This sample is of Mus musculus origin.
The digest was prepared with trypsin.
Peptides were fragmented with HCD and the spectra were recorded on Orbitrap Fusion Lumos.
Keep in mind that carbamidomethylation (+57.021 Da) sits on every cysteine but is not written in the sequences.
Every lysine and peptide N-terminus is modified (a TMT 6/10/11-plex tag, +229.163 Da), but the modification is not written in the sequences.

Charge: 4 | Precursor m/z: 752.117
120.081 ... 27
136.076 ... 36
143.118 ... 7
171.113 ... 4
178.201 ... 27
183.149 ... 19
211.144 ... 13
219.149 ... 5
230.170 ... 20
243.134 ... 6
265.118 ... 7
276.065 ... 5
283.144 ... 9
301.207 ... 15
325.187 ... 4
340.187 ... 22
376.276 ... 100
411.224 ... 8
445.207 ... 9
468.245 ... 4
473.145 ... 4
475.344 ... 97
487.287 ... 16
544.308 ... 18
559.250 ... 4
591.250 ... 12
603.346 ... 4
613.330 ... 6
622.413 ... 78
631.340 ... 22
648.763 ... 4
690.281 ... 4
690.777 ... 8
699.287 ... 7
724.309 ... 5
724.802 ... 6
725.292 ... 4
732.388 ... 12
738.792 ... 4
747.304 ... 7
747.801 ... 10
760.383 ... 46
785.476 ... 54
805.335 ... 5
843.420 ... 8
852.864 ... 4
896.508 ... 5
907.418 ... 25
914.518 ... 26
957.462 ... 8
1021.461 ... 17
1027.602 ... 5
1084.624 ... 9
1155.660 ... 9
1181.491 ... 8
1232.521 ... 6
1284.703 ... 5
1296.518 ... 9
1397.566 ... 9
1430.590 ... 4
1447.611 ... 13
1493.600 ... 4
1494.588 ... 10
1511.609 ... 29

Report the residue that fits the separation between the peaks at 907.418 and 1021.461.
The interval measures 114.043 and matches asparagine (N), residue mass 114.043.

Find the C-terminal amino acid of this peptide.
K, that is, lysine.

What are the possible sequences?
AWGSEM(ox)NCDTNPLEAGLEYFVK
Confidence in the match: 99%

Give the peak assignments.
  120.081 imm(F)
  136.076 imm(Y)
  143.118 internal GL-CO
  171.113 internal GL
  183.149 internal PL-CO
  211.144 internal PL
  230.170 whole tag
  243.134 internal LE
  276.065 internal CD
  301.207 b(1)
  325.187 internal NPL
  340.187 internal PLE
  376.276 y(1)
  411.224 internal PLEA
  468.245 internal PLEAG
  475.344 y(2)
  487.287 b(2)
  544.308 b(3)
  603.346 a(4)
  613.330 b(4)-H2O
  622.413 y(3)
  631.340 b(4)
  732.388 a(5)
  760.383 b(5)
  785.476 y(4)
  843.420 b(6)-CH4SO
  896.508 y(5)-H2O
  907.418 b(6)
  914.518 y(5)
  957.462 b(7)-CH4SO
  1021.461 b(7)
  1027.602 y(6)
  1084.624 y(7)
  1155.660 y(8)
  1181.491 b(8)
  1232.521 b(9)-CH4SO
  1284.703 y(9)
  1296.518 b(9)
  1397.566 b(10)
  1447.611 b(11)-CH4SO
  1493.600 b(11)-H2O
  1494.588 b(11)-NH3
  1511.609 b(11)